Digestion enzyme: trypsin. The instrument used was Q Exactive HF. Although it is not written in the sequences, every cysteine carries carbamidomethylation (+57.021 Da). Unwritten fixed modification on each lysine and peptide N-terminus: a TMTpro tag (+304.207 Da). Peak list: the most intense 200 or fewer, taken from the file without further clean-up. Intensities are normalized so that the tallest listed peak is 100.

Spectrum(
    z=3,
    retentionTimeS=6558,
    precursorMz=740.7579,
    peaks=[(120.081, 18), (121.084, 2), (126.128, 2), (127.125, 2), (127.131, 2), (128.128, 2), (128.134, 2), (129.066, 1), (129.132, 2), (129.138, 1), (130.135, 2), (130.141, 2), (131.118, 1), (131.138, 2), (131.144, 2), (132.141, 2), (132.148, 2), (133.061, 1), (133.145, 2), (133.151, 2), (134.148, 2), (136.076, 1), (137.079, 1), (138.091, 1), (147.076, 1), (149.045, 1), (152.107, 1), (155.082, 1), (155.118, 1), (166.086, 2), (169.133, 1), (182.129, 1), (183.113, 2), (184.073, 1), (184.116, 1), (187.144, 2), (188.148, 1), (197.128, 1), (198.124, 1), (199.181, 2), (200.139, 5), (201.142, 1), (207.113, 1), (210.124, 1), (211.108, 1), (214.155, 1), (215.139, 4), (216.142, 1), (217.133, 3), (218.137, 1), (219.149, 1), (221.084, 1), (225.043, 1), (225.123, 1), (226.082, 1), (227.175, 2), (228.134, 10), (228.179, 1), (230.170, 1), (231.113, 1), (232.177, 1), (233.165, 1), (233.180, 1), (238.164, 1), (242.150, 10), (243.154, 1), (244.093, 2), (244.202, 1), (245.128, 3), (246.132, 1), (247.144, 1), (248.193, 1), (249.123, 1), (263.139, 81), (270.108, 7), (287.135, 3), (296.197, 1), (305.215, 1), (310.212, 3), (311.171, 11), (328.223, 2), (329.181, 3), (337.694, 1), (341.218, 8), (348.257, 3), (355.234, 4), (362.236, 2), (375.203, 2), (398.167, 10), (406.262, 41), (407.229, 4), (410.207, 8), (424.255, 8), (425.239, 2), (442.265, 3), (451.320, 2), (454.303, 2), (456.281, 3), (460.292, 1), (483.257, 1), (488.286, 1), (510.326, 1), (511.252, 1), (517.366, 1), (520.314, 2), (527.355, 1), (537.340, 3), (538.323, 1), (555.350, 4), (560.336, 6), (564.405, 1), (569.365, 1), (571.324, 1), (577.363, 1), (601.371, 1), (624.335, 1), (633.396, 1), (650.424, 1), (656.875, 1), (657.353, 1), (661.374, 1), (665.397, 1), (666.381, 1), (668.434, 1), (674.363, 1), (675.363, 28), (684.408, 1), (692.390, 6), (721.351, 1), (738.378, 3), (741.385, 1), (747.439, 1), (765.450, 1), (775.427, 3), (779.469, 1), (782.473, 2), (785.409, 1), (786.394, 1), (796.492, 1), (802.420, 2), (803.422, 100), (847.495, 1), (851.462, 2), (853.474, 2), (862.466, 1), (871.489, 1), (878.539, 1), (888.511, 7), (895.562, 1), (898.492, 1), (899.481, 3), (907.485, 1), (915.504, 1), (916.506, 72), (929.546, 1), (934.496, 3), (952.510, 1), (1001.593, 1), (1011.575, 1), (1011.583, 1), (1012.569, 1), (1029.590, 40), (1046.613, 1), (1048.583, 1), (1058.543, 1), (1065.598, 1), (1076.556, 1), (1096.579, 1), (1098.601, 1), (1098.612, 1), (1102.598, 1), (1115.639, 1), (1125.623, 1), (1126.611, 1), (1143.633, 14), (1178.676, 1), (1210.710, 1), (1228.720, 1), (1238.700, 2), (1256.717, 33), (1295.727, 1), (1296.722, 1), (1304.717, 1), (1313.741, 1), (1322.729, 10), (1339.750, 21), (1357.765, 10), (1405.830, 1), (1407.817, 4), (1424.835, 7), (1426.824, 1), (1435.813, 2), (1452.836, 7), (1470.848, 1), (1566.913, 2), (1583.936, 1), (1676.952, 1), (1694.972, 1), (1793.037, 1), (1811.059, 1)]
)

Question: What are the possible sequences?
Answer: TPGDQILNLTILQVFPF (almost certain)

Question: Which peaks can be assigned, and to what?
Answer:
mz,ion
120.081,imm. F
121.084,imm. F+i
126.128,reporter
127.125,reporter
127.131,reporter
128.128,reporter
128.134,reporter
129.132,reporter
129.138,reporter
130.135,reporter
130.141,reporter
131.138,reporter
131.144,reporter
132.141,reporter
132.148,reporter
133.145,reporter
133.151,reporter
134.148,reporter
155.082,int(PG)
166.086,y1
187.144,int(LT-CO)
188.148,int(LT-CO)+i
197.128,int(LT-H2O)
199.181,int(IL-CO)
200.139,int(LN-CO)
201.142,int(LN-CO)+i
214.155,int(QI-CO)
215.139,int(LT)
216.142,int(LT)+i
219.149,int(VF-CO)
227.175,int(IL)
228.134,int(LN)
228.179,int(IL)+i
242.150,int(QI)
243.154,int(QI)+i
244.093,int(DQ)
245.128,y2-H2O
246.132,y2-H2O+i
247.144,int(VF)
263.139,y2
270.108,int(PGD)
305.215,tag ion
310.212,int(LTI-H2O)
311.171,int(NLT-H2O)
328.223,int(LTI)
329.181,int(NLT)
341.218,int(ILN)
355.234,int(QIL)
375.203,int(QVF)
398.167,int(PGDQ)
406.262,b1
410.207,y3
442.265,int(LNLT)
454.303,int(ILNL)
456.281,int(TILQ)
488.286,int(LQVF)
511.252,int(PGDQI)
560.336,b3
624.335,int(PGDQIL)
657.353,b4-H2O
675.363,b4
775.427,a5
785.409,b5-H2O
786.394,b5-NH3
803.422,b5
888.511,a6
898.492,b6-H2O
899.481,b6-NH3
916.506,b6
1001.593,a7
1011.575,b7-H2O
1029.590,b7
1115.639,a8
1125.623,b8-H2O
1126.611,b8-NH3
1143.633,b8
1228.720,a9
1238.700,b9-H2O
1256.717,b9
1339.750,b10-H2O
1357.765,b10
1452.836,b11-H2O
1470.848,b11
1566.913,b12-NH3
1583.936,b12
1694.972,b13-NH3
1793.037,b14-H2O
1811.059,b14

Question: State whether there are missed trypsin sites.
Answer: None.

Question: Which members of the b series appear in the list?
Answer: b1, b3, b4, b5, b6, b7, b8, b9, b10, b11, b12 and b14.